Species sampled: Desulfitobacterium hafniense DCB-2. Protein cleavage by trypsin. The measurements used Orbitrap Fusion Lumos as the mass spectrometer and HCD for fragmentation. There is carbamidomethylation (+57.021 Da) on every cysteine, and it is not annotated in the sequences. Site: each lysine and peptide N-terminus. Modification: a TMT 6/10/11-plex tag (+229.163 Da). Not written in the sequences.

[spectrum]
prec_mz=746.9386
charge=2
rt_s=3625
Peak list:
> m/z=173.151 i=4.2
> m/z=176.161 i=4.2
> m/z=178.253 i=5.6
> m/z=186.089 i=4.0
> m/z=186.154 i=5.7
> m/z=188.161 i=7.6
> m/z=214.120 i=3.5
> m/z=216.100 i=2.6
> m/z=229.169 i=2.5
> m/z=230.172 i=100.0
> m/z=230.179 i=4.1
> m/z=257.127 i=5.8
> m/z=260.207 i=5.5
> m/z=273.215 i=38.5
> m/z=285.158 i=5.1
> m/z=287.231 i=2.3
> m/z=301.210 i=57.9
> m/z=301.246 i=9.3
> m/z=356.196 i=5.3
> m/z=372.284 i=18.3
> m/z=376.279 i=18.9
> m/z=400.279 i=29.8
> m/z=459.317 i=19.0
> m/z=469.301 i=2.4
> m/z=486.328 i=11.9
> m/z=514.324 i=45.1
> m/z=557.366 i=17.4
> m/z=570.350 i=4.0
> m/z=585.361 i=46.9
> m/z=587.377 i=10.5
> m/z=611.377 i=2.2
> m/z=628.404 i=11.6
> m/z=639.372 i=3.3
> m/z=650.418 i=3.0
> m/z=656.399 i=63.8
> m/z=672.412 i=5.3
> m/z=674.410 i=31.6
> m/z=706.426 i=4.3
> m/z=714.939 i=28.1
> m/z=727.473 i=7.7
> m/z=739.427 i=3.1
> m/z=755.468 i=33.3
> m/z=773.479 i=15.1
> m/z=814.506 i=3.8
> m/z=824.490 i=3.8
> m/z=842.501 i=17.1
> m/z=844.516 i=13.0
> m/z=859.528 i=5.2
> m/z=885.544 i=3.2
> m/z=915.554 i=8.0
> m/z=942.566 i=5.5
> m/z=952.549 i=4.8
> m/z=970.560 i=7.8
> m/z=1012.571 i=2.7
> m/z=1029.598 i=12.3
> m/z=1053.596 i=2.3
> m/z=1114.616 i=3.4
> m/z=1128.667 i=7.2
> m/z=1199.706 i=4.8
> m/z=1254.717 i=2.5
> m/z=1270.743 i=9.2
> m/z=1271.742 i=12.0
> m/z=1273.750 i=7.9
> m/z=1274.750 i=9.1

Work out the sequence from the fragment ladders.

Since the precursor at m/z 746.9386 has charge 2+, its neutral mass is 1491.863 Da.

b ions, from the N-terminus, starting at a proton (1.007):
b1 301.210: +300.203 = A with the terminal +229.16
b2 400.279: +99.069 = V
b3 514.324: +114.045 = N
b4 585.361: +71.037 = A
b5 656.399: +71.038 = A
b6 755.468: +99.069 = V
b7 842.501: +87.033 = S
b8 970.560: +128.059 = Q
Interval from the last b ion to the full peptide (MH+ less H2O): 504.30 = tentatively K(+229.16) + M(+15.99), order unknown

Together the steps give AVNAAVSQ[504.30 Da], with each open stretch written as its mass.

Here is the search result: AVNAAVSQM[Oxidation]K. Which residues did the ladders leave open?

M[Oxidation]K[TMT6plex] accounts for the 504.30 gap (calc. 504.293).
The whole peptide comes to 1491.848 Da, against 1491.863 measured.

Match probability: 99%
Assigned peaks: 230.17 [tag ion]; 656.40 [b5]; 301.21 [b1]; 585.36 [b4]; 514.32 [b3]; 273.22 [a1]; 755.47 [b6]; 674.41 [y4-CH4SO]; 400.28 [b2]; 714.94 [prec-CH4SO^2]; 459.32 [y2-CH4SO]; 376.28 [y1]; 372.28 [a2]; 557.37 [a4]; 842.50 [b7]; 773.48 [y5-CH4SO]; 844.52 [y6-CH4SO]; 1029.60 [y8-CH4SO]; 486.33 [a3]; 628.40 [a5]; 587.38 [y3-CH4SO]; 915.55 [y7-CH4SO]; 970.56 [b8]; 727.47 [a6]; 1128.67 [y9-CH4SO]; 257.13 [NAA internal]; 942.57 [a8]; 356.20 [VNAA internal]; 285.16 [VNA internal]; 952.55 [b8-H2O]; 186.09 [NA internal]; 824.49 [b7-H2O]; 814.51 [a7]; 214.12 [VN internal]; 639.37 [b5-NH3]; 216.10 [SQ internal]; 1053.60 [b9-CH4SO]